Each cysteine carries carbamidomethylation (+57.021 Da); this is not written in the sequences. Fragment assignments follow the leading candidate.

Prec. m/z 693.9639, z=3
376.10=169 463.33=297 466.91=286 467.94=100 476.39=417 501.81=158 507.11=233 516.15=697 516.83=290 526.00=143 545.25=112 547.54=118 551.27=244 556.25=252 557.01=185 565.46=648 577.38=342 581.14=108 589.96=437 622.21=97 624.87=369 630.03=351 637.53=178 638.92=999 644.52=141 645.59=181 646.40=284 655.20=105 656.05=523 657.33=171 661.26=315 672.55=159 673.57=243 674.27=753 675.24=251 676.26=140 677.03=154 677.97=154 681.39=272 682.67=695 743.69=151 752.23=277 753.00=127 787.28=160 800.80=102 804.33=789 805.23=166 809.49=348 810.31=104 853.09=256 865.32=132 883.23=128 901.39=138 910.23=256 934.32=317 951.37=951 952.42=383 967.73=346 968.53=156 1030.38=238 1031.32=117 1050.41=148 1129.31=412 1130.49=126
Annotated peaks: 376.10 = y3 +NDK; 463.33 = y4 +S; 577.38 = y5 +N; 804.33 = y7 +LN; 951.37 = y8 +F; 476.39 = y8²⁺; 1050.41 = y9 +V; 526.00 = y9²⁺; 883.23 = b8; 1030.38 = b9 +F; 1129.31 = b10 +V; 565.46 = b10²⁺; 638.92 = b11²⁺ +F; 752.23 = b13²⁺ +LN; 809.49 = b14²⁺ +N; 853.09 = b15²⁺ +S; 910.23 = b16²⁺ +N; 967.73 = b17²⁺ +D; 787.28 = y7-NH3; 865.32 = b8-H2O; 589.96 = b11-H3PO4²⁺; 646.40 = b12-H3PO4²⁺; 466.91 = b9-H3PO4²⁺ or b4-NH3; 516.15 = b10-H3PO4²⁺ or b9²⁺; 661.26 = p-H3PO4³⁺; 805.23 = y7 iso1; 952.42 = y8 iso1; 1031.32 = b9 iso1; 1130.49 = b10 iso1
Best hit: S[+79.9663]NSDGRDAFVFLNNSNDK (low) / SNS[+79.9663]DGRDAFVFLNNSNDK (low)
Measured neutral mass: 2078.870 Da

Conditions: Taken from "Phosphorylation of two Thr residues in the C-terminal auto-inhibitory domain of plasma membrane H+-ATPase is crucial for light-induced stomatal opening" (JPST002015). Source species: Arabidopsis thaliana. Peptides were generated by digestion with trypsin. Recorded on LTQ Orbitrap. Fragment tolerance: 0.5 m/z.